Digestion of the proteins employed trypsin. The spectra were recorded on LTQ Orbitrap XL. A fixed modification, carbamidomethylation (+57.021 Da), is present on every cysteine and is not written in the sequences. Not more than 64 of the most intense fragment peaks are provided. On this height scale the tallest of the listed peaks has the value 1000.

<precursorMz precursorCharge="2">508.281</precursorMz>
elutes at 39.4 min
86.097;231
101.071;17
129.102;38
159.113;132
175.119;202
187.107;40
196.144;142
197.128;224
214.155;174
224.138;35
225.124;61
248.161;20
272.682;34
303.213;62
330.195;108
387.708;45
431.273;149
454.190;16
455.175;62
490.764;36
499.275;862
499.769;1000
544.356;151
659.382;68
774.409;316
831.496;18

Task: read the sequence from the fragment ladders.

Since the precursor at m/z 508.281 has charge 2+, its neutral mass is 1014.547 Da.

y ions in order from the C-terminus, measured from water plus a proton (19.018):
y1 175.119: +156.101 = R
y2 303.213: +128.094 = K
y3 431.273: +128.060 = Q
y4 544.356: +113.083 = L/I
y5 659.382: +115.026 = D
y6 774.409: +115.027 = D
Last y -> MH+ (whole peptide): 241.15 = perhaps L/I + Q (order unknown)

Combined: <241.15>DDLQKR. These steps give only the mass of each gap. Read L as L or I.

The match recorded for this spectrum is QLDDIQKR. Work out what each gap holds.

QL accounts for the 241.15 gap (calc. 241.143).
The peptide's calculated mass is 1014.546 Da.

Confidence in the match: 99%
Ions assigned: [(86.097, "immonium L/I"), (101.071, "a1"), (175.119, "y1"), (214.155, "a2"), (224.138, "b2-H2O"), (225.124, "b2-NH3"), (272.682, "y4²⁺"), (303.213, "y2"), (330.195, "y5²⁺"), (387.708, "y6²⁺"), (431.273, "y3"), (454.190, "b4-H2O"), (455.175, "b4-NH3"), (499.275, "precursor-H2O²⁺"), (499.769, "precursor-NH3²⁺"), (544.356, "y4"), (659.382, "y5"), (774.409, "y6")]